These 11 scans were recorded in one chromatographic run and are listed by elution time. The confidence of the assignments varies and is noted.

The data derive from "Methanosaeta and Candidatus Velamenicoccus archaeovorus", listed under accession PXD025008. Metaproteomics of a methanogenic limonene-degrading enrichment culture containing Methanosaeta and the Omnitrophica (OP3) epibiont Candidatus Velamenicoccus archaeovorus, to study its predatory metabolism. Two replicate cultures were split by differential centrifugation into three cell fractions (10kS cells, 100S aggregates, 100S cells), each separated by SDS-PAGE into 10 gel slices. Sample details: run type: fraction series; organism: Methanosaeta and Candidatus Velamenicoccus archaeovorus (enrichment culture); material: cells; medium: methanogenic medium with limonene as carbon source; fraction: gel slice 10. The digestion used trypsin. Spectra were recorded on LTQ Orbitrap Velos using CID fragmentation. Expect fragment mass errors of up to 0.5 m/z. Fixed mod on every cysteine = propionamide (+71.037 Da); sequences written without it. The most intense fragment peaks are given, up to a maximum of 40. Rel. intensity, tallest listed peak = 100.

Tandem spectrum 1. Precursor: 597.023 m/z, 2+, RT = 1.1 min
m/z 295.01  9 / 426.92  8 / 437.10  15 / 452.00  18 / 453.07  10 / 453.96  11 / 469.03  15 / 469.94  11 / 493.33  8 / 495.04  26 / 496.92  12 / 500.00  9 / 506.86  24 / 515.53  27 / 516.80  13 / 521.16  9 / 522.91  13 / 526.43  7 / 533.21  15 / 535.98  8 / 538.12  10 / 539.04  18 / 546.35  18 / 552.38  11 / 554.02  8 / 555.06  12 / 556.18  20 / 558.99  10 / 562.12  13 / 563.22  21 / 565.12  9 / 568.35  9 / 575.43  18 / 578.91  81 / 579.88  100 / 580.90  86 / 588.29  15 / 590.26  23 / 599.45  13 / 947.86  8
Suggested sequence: unidentified

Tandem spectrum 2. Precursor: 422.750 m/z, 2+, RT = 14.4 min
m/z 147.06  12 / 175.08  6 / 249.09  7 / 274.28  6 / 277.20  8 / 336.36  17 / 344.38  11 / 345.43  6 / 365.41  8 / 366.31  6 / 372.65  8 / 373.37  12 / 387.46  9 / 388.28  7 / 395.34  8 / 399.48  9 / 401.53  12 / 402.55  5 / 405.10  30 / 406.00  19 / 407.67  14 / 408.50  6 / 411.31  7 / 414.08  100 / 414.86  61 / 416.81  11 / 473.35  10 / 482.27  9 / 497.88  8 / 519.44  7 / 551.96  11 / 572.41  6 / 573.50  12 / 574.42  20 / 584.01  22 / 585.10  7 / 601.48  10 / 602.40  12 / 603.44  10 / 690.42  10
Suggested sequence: unidentified

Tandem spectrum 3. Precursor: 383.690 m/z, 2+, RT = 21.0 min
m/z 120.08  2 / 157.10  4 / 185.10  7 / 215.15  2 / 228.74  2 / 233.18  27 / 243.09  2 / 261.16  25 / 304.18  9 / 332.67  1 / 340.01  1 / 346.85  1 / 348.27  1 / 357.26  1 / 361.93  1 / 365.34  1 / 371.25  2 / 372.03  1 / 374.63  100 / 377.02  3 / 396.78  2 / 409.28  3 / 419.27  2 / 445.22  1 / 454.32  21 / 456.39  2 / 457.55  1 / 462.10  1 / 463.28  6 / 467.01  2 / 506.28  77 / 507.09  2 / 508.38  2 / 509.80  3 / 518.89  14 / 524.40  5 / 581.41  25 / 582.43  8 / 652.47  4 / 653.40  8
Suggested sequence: no confident match

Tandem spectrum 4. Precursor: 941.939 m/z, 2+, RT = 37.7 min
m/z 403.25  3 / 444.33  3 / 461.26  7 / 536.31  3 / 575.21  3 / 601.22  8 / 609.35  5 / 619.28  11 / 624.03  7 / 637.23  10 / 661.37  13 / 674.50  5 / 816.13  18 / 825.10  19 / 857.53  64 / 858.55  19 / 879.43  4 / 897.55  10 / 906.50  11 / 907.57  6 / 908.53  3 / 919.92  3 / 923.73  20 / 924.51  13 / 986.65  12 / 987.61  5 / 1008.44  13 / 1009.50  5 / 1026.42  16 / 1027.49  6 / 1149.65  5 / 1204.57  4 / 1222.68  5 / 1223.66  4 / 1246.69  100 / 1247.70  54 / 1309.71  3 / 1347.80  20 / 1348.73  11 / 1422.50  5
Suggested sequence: unidentified

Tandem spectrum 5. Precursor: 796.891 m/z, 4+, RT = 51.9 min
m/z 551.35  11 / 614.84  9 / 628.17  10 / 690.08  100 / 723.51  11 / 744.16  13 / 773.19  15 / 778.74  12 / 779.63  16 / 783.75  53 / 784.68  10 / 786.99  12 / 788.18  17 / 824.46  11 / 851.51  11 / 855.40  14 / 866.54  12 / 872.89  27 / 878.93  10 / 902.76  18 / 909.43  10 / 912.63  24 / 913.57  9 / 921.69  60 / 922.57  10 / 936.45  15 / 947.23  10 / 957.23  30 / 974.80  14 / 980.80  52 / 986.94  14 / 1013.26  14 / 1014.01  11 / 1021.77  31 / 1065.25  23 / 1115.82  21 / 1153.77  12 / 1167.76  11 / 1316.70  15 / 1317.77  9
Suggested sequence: VQTLEGPVMTSEAPVSFEKESSGATAATMTK
Estimated probability: 90%
Annotation: 551.35 is y5, 614.84 is y18³⁺, 628.17 is b6, 723.51 is y7, 744.16 is y22³⁺, 824.46 is b8, 851.51 is y9, 872.89 is y17²⁺, 912.63 is y18-H2O²⁺, 921.69 is y18²⁺, 957.23 is y19²⁺, 1021.77 is y20²⁺, 1065.25 is y21²⁺, 1167.76 is b22²⁺

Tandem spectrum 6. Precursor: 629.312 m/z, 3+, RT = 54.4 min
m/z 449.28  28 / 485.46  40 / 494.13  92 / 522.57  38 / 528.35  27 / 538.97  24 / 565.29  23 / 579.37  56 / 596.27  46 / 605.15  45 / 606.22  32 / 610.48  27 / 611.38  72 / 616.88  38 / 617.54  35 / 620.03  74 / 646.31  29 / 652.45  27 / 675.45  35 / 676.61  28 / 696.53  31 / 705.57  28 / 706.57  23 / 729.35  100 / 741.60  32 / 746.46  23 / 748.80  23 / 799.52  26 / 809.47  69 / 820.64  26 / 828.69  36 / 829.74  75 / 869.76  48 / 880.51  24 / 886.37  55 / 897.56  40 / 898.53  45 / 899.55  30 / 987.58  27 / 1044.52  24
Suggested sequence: unidentified

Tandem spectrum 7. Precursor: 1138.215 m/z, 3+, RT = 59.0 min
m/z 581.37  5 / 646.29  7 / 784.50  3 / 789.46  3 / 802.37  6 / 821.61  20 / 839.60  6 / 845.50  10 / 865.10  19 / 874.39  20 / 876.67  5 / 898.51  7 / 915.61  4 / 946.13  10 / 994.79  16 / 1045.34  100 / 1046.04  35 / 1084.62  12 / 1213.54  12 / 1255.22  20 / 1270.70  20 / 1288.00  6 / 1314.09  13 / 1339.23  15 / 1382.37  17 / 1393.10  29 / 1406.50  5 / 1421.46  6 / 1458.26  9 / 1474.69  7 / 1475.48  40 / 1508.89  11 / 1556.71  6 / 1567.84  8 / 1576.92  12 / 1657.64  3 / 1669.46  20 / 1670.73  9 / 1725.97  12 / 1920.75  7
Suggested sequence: none found

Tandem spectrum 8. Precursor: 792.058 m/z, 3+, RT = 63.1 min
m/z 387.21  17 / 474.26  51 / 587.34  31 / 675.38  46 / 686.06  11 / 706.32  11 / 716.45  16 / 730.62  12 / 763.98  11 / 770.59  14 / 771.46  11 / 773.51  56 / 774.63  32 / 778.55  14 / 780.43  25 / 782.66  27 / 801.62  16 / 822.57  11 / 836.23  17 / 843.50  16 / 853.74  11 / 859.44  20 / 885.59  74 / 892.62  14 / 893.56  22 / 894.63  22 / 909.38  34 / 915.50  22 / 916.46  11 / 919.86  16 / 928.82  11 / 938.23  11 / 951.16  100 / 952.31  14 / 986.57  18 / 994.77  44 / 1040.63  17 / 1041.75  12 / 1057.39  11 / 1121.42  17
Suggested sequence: GVESQGMLLAASDDAGVSVLSPDR
Estimated probability: 90%
Annotation: 387.21 is y3, 474.26 is y4, 587.34 is y5, 686.06 is y14-H2O²⁺, 730.62 is y15²⁺, 773.51 is y7, 774.63 is y7 iso1, 801.62 is b17²⁺, 843.50 is y17²⁺, 885.59 is b19-H2O²⁺, 909.38 is y18²⁺, 915.50 is b9, 916.46 is b9 iso1, 951.16 is b20²⁺, 986.57 is b10, 994.77 is b21²⁺, 1040.63 is b11-NH3, 1041.75 is b11-NH3 iso1

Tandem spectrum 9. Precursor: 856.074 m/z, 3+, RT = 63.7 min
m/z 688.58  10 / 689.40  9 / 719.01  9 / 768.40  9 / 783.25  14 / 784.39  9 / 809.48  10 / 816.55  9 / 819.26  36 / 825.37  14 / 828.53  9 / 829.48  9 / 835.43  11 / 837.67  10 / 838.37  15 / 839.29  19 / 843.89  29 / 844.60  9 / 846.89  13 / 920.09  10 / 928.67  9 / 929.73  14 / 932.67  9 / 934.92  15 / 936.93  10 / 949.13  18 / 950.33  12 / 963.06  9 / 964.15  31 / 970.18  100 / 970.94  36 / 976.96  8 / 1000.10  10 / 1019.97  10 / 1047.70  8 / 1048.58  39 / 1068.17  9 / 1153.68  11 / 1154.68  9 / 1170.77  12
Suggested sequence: unassigned

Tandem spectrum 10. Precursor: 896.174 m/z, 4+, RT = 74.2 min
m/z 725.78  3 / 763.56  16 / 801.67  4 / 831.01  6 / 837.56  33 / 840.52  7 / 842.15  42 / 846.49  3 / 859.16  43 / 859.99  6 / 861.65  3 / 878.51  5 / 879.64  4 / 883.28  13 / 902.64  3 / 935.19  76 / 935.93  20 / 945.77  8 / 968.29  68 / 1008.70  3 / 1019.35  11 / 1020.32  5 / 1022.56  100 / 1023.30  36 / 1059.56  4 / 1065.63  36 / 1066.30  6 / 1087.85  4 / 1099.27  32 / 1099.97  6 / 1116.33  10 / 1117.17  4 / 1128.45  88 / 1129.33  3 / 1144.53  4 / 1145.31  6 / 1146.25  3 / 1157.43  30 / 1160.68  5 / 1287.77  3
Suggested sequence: LSSTEYVVEGDDLHFVNNPAMQQFWDDIRR
Estimated probability: 90%
Annotation: 859.16 is y21³⁺, 935.19 is y23³⁺, 945.77 is y15²⁺, 1019.35 is y16²⁺, 1022.56 is y25³⁺, 1065.63 is b10, 1099.27 is y27³⁺, 1287.77 is y21²⁺

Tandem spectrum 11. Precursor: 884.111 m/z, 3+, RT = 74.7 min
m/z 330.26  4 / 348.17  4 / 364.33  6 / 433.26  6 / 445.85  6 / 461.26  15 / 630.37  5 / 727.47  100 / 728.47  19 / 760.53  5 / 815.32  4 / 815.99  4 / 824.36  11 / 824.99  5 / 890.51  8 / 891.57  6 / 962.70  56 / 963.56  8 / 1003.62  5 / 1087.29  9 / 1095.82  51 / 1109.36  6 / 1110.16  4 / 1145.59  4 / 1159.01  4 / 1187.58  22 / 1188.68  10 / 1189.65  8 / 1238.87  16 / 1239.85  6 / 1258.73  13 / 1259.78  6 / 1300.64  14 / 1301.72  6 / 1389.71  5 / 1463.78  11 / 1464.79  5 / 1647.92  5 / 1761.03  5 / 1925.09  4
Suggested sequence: LSFIPSDSGQLIMEELYPNNQVR
Estimated probability: 90%
Annotation: 330.26 is b3-H2O, 348.17 is b3, 364.33 is y6²⁺, 433.26 is a4, 445.85 is y7²⁺, 461.26 is b4, 630.37 is y5, 727.47 is y6, 728.47 is y6 iso1, 760.53 is b7, 815.32 is b15-H2O²⁺, 824.36 is b15²⁺, 890.51 is y7, 891.57 is y7 iso1, 962.70 is b17²⁺, 1095.82 is y19²⁺, 1145.59 is b11, 1238.87 is b22²⁺, 1258.73 is b12, 1259.78 is b12 iso1, 1389.71 is b13, 1647.92 is b15, 1761.03 is b16